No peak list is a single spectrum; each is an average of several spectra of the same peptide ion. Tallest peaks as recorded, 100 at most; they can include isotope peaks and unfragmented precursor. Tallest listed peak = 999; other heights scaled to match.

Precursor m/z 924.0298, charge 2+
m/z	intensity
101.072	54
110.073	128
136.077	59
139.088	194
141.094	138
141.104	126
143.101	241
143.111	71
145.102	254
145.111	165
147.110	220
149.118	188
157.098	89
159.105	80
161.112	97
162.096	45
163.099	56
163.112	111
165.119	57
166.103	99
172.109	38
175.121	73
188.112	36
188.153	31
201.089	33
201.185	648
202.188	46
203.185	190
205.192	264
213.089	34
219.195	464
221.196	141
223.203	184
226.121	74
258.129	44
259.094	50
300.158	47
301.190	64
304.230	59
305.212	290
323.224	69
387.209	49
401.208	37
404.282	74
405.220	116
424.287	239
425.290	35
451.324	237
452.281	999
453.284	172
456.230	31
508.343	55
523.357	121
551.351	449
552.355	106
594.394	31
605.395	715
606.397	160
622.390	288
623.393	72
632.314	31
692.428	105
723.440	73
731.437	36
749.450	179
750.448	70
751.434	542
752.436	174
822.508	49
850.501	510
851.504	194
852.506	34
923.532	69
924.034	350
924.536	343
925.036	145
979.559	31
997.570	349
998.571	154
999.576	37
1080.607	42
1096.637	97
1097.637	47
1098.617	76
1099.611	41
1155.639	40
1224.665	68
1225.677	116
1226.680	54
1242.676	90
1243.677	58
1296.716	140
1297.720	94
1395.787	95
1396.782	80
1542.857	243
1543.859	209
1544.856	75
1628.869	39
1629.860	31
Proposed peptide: [iTRAQ8plex]-FVAEVFTGSPGK[iTRAQ8plex] [99%]
Modifications: an iTRAQ 8-plex tag on the N-terminus and an iTRAQ 8-plex tag on K12
Calculated mass: 1846.0450 Da
Bonds covered: 11 of 11
From protein: ATP synthase subunit beta (atpD, P0ABB4)
Position in protein: 406-417
Stretches of unproven order: none
Assigned peaks:
| m/z | ion |
|---|---|
| 452.281 | b1 |
| 605.395 | y3 |
| 751.434 | b4 |
| 850.501 | b5 |
| 551.351 | b2 |
| 924.034 | p^2 |
| 997.570 | b6 |
| 924.536 | p^2 isotope |
| 305.212 | tag ion |
| 622.390 | b3 |
| 424.287 | a1 |
| 451.324 | y1 |
| 851.504 | b5 isotope |
| 749.450 | y5 |
| 752.436 | b4 isotope |
| 453.284 | b1 isotope |
| 606.397 | y3 isotope |
| 998.571 | b6 isotope |
| 925.036 | p^2 2nd isotope |
| 1296.716 | y10 |
| 523.357 | a2 |
| 1225.677 | y9 |
| 405.220 | int(VFTG) |
| 552.355 | b2 isotope |
| 692.428 | y4 |
| 1096.637 | y8 |
| 1395.787 | y11 |
| 1297.720 | y10 isotope |
| 1242.676 | b9 |
| 1396.782 | y11 isotope |
| 1098.617 | b7 |
| 723.440 | a4 |
| 623.393 | b3 isotope |
| 750.448 | y5 isotope |
| 1224.665 | b9-18 |
| 1243.677 | b9 isotope |
| 508.343 | y2 |
| 1226.680 | y9 isotope |
| 822.508 | a5 |
| 1097.637 | y8 isotope |
| 300.158 | int(VAE) |
| 1080.607 | b7-18 |
| 1099.611 | b7 isotope |
| 1155.639 | b8 |
| 999.576 | b6 2nd isotope |
| 731.437 | y5-18 |
| 425.290 | a1 isotope |
| 852.506 | b5 2nd isotope |
| 201.089 | int(AE) |
| 594.394 | a3 |
| 979.559 | b6-18 |

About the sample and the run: The sample is from Escherichia coli. Fragmentation technique: HCD.